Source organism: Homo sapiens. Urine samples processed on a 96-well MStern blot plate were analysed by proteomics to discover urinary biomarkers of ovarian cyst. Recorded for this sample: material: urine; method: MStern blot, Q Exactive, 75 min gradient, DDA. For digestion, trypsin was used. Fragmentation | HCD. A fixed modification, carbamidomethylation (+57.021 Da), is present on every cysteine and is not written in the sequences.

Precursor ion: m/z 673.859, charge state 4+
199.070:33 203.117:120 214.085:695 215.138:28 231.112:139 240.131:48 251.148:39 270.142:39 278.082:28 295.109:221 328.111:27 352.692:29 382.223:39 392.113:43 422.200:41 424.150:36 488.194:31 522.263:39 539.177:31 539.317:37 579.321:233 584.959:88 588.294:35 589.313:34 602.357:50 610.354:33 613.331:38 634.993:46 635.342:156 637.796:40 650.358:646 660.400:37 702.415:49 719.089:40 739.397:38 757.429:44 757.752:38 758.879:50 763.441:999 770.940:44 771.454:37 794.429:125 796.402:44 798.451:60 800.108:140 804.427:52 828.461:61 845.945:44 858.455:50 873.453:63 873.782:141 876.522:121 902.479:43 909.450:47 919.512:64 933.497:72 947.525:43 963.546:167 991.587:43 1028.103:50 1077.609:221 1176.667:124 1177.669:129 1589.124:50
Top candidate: FM(ox)EDTAAEKLHKVVNSILAFREK (confidence 99%)
Mods: oxidation on M2
Molecular formula: C120H194N32O36S
Explained intensity: 54%
Species: Homo sapiens
What each peak is: 231.112 = b2-CH4SO, 251.148 = internal LH, 295.109 = b2, 382.223 = y6^2, 424.150 = b3, 539.177 = b4, 579.321 = y4, 650.358 = y5, 702.415 = y12^2, 758.879 = b13^2, 763.441 = y6, 770.940 = y13^2, 800.108 = y21^3, 876.522 = y7, 963.546 = y8, 991.587 = y17^2, 1077.609 = y9, 1176.667 = y10, 1177.669 = y10+i